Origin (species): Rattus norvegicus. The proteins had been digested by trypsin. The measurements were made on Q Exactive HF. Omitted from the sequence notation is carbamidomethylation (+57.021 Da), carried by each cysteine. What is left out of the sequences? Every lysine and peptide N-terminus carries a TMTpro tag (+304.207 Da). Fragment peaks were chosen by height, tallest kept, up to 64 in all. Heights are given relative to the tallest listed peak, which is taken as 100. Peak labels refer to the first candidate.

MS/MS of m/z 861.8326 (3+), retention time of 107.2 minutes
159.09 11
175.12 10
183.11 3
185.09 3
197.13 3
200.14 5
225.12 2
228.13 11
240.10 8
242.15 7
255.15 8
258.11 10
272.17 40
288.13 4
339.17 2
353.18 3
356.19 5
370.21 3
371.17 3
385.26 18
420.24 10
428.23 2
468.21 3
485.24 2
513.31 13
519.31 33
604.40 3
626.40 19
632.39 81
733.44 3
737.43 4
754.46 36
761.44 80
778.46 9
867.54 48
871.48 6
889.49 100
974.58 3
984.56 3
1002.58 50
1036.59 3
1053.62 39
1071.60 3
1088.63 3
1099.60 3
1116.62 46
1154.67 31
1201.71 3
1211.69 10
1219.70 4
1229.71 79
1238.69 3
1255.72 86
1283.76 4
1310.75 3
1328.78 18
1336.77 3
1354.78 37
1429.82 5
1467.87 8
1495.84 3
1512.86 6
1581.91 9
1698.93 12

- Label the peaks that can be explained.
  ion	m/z
b(5)	889.49
y(10)	1255.72
b(3)	632.39
b(4)	761.44
b(8)	1229.71
b(6)	1002.58
y(7)	867.54
b(7)	1116.62
y(2)	272.17
y(8)	1053.62
y(11)	1354.78
y(6)	754.46
b(2)	519.31
y(9)	1154.67
y(5)	626.40
b(9)	1328.78
y(3)	385.26
y(4)	513.31
b(12)-H2O	1698.93
internal LN	228.13
imm W	159.09
b(8)-H2O	1211.69
internal EQ	258.11
b(1)	420.24
y(1)	175.12
y(13)	1581.91
internal EQ-H2O	240.10
y(12)	1467.87
y(2)-NH3	255.15
internal QL	242.15
b(11)-H2O	1512.86
b(5)-H2O	871.48
internal LN-CO	200.14
internal QLN	356.19
b(10)	1429.82
y(6)-NH3	737.43
internal TW	288.13
internal QLQ	370.21
b(9)-H2O	1310.75
a(7)	1088.63
a(6)	974.58
b(6)-H2O	984.56
y(10)-NH3	1238.69
a(3)	604.40
b(7)-NH3	1099.60
y(8)-NH3	1036.59
y(11)-H2O	1336.77
a(8)	1201.71
a(4)	733.44
internal WLQ	428.23
internal EQLN	485.24

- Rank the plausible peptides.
  DVIEQLNLVTTWLQLQIPR
Match probability: 99%
Other contenders: none

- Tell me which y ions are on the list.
  y1, y2, y3, y4, y5, y6, y7, y8, y9, y10, y11, y12 and y13.

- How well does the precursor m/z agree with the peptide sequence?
  The m/z should be 861.8325 in theory, so the error is +0.1 ppm.